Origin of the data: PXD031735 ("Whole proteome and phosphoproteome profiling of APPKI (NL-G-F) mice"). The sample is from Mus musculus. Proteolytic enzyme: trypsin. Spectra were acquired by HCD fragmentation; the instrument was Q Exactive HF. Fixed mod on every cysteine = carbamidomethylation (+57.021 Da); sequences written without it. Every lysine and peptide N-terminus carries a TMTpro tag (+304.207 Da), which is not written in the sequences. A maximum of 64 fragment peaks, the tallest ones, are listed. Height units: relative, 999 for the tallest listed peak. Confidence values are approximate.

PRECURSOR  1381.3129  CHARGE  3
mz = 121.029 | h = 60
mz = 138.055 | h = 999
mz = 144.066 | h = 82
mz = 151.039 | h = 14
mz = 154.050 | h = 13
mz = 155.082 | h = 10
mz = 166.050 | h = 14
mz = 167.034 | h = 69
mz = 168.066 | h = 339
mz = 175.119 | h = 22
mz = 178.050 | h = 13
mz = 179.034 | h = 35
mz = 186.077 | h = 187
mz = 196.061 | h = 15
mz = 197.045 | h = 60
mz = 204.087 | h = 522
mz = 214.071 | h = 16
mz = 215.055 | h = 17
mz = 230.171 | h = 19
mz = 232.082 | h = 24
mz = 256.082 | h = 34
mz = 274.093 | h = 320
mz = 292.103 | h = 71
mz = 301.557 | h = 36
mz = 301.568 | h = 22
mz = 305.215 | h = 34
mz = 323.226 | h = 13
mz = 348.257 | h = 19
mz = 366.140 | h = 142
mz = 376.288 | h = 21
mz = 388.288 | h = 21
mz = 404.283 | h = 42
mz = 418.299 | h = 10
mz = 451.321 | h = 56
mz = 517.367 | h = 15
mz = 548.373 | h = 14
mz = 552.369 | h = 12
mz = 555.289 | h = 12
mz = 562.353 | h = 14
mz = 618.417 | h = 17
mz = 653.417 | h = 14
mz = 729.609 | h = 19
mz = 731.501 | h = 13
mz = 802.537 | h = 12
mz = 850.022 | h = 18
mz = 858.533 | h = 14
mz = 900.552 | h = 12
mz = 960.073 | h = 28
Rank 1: VLTLANFTTK with an N-glycan of about 2426 Da, composition not settled
Confidence: 90%
Measured neutral mass: 4140.917 Da
Fragment annotation: HexNAc fragment 138.055; HexNAc 204.087; HexNAc-2H2O 168.066; HexNAc-H2O 186.077; HexHexNAc 366.140; HexNAc fragment 144.066; y1 451.321; b1 404.283; tag ion 305.215; Y1(2+) 960.073; a1 376.288; b3 618.417; b2 517.367; y3 653.417; Y0(2+) 858.533; b4 731.501; y2 552.369; b5 802.537